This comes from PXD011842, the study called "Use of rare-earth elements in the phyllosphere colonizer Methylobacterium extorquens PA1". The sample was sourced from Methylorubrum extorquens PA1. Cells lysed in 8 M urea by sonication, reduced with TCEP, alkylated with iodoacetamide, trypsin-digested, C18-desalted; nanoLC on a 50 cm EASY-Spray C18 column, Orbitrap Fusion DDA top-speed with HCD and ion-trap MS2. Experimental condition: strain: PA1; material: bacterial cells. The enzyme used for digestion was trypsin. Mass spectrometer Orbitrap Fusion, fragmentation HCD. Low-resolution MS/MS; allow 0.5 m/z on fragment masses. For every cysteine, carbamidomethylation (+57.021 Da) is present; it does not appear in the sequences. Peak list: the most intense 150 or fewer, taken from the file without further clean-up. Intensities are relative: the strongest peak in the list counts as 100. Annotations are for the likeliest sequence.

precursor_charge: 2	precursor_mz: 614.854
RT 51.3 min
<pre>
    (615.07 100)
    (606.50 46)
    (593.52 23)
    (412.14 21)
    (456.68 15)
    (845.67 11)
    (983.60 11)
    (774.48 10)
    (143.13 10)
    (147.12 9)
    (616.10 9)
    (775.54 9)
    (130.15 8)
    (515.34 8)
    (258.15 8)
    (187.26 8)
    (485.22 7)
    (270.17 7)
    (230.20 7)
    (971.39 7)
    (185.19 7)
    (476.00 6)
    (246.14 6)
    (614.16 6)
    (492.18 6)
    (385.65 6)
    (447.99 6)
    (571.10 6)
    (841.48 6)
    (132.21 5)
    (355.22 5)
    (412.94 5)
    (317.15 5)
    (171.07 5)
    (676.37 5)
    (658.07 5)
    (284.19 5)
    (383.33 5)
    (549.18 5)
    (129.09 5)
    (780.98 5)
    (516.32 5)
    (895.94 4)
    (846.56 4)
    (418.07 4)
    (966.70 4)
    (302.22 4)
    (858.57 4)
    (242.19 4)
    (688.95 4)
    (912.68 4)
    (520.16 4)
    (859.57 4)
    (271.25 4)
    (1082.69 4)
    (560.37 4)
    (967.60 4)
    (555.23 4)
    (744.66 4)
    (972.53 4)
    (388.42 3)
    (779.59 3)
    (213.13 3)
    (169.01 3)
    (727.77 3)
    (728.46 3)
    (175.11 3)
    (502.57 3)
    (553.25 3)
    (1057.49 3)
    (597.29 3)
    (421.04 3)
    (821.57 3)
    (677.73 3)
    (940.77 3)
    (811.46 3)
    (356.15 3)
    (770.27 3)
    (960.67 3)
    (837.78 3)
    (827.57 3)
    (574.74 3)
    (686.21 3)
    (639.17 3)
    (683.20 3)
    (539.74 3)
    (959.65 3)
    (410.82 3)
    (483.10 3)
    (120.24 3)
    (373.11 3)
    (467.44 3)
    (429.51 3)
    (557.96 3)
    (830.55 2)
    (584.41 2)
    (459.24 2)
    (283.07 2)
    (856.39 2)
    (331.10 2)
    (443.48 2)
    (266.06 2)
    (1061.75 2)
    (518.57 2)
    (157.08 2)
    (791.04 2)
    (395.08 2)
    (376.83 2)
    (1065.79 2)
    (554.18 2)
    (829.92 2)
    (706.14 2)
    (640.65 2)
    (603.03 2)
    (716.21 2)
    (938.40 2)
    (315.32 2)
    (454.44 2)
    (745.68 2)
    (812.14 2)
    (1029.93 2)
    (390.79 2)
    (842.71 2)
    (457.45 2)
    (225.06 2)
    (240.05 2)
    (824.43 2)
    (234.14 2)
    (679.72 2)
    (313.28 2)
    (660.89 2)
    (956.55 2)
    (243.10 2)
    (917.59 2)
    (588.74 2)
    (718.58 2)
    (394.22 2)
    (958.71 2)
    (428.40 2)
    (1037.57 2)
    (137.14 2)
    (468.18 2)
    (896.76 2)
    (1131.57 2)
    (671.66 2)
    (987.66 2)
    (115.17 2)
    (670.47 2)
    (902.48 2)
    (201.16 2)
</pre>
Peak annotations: 147.12 y1+ +K, 246.14 y2+ +V, 317.15 y3+ +A, 459.24 y5+ +AA, 560.37 y6+ +T, 515.34 y11++, 485.22 b4+, 770.27 b7+ +LAT, 841.48 b8+ +A, 912.68 b9+ +A, 456.68 b9++, 983.60 b10+ +A, 1082.69 b11+ +V, 129.09 y1-H2O+, 130.15 y1-NH3+, 240.05 b2-NH3+, 468.18 b4-NH3+, 824.43 b8-NH3+
Candidate sequences:
1. [Carbamyl]-RGIDLATAAAVK, 70%
2. something unlisted, 30%
Neutral mass: 1227.693 Da